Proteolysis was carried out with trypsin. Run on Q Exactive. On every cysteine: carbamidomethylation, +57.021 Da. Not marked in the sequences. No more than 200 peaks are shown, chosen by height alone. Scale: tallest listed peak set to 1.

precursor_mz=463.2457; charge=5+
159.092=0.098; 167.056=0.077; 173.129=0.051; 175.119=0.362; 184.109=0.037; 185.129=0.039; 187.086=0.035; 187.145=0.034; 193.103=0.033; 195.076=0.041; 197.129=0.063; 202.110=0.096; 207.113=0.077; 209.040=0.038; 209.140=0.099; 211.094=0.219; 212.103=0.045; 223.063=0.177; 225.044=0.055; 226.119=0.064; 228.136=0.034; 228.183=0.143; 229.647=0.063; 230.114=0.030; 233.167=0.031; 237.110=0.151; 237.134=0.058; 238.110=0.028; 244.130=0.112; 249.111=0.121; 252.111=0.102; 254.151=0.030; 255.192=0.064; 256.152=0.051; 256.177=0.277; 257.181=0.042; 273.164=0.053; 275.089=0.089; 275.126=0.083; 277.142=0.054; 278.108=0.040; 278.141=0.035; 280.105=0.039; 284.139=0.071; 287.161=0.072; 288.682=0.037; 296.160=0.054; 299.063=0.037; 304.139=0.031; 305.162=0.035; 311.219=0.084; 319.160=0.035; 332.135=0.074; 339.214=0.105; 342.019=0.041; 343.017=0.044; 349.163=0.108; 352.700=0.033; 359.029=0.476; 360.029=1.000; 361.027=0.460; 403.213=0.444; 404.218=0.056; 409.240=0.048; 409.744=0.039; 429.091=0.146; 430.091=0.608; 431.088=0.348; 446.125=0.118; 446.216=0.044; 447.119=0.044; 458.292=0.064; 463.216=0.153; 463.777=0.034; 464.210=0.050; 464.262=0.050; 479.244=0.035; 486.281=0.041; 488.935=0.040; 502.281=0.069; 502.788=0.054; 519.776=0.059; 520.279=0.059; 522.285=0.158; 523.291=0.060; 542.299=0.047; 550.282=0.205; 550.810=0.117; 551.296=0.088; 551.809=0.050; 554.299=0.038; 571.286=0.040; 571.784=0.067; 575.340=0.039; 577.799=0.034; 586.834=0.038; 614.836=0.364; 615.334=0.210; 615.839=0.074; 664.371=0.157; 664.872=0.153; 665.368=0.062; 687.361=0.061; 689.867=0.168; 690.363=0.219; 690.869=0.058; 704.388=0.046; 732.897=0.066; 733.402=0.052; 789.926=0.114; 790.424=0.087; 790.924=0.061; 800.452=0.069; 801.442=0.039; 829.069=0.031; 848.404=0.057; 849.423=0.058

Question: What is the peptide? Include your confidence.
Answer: RVM(+15.99)FSPNHVGAPWLEMIRR (99%)

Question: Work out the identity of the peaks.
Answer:
403.213 → b3
614.836 → y10++
175.119 → y1
256.177 → b2
615.334 → y10++ M+1
550.282 → b4
522.285 → a4
664.371 → y11++
664.872 → y11++ M+1
228.183 → a2
550.810 → y8++
789.926 → y13++
349.163 → int(PNH)
339.214 → b3-CH4SO
159.092 → imm. W
202.110 → b3++
790.424 → y13++ M+1
615.839 → y10++ M+2
502.281 → y7++
800.452 → y6-NH3
732.897 → y12++
226.119 → int(GAP)
665.368 → y11++ M+2
687.361 → y5-NH3
790.924 → y13++ M+2
523.291 → a4 M+1
848.404 → b7
404.218 → b3 M+1
273.164 → y6+++
733.402 → y12++ M+1
409.240 → y6++
542.299 → y8-NH3++
704.388 → y5
257.181 → b2 M+1
486.281 → b4-CH4SO
571.286 → b10++
488.935 → y12+++
575.340 → y4
409.744 → y6++ M+1
319.160 → b5++
228.136 → int(VGA)
352.700 → y5++
193.103 → b3-H2O++

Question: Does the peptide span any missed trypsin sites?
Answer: n = 2; after R1 and R18.